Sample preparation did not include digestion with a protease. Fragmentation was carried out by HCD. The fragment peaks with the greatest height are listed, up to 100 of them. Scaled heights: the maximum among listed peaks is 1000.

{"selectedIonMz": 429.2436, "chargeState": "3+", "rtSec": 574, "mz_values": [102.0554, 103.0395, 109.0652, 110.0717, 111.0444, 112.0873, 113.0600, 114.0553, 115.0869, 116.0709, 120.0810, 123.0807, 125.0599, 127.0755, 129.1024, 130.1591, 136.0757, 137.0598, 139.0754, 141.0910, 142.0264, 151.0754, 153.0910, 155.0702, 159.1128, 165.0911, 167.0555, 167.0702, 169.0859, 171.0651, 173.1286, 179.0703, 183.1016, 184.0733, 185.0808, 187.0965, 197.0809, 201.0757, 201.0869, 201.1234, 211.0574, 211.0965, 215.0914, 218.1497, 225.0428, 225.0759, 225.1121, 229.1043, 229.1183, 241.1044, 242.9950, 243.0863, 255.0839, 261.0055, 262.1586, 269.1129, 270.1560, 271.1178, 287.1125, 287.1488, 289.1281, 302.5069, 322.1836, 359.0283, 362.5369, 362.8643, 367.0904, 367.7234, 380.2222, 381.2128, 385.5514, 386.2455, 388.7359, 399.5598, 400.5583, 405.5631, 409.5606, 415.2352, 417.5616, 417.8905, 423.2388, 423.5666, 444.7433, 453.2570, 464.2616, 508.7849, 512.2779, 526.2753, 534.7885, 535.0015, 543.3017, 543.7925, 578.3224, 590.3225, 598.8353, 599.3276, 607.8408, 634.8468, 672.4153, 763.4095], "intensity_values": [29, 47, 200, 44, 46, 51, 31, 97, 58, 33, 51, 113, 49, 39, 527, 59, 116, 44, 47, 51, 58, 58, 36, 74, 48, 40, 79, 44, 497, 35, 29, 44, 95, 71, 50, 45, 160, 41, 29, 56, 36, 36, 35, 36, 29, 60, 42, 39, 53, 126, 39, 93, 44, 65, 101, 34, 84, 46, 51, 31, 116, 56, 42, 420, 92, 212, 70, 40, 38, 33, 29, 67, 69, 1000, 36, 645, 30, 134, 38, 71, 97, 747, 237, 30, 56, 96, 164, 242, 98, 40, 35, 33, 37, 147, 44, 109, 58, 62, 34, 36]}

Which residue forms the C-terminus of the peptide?
Alanine (A).

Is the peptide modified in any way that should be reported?
Yes, namely acetylation on the N-terminus.

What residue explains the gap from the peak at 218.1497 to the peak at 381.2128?
Spacing 163.0631 -> tyrosine (Y), residue mass 163.0633.

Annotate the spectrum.
y2 +KA (218.1497), y3 +Y (381.2128), y6 +PRE (763.4095), y8^2+ +PR (508.7849), b1 +(+42.01)-A (114.0553), b2 +R (270.1560), b4^2+ +PR (262.1586), b6^2+ +PR (388.7359), b7^2+ +E (453.2570), b8^2+ +Y (534.7885), b9^2+ +K (598.8353), y2-17 (201.1234), y9-17^2+ (578.3224), b6-17^2+ (380.2222), b7-17^2+ (444.7433), b8-17^2+ (526.2753), b9-17^2+ (590.3225), p-18^3+ (423.2388), p-17^3+ (423.5666), immonium E (102.0554), immonium R-17 (112.0873), immonium Y (136.0757)

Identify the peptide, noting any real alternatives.
(+42.01)-ARPRPREYKA
Match probability: 99%

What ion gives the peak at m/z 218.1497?
Peak at m/z 218.1497, assigned y2: the last 2 residues (KA), charge 1+.

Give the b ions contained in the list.
b1, b2, b4, b6, b7, b8 and b9.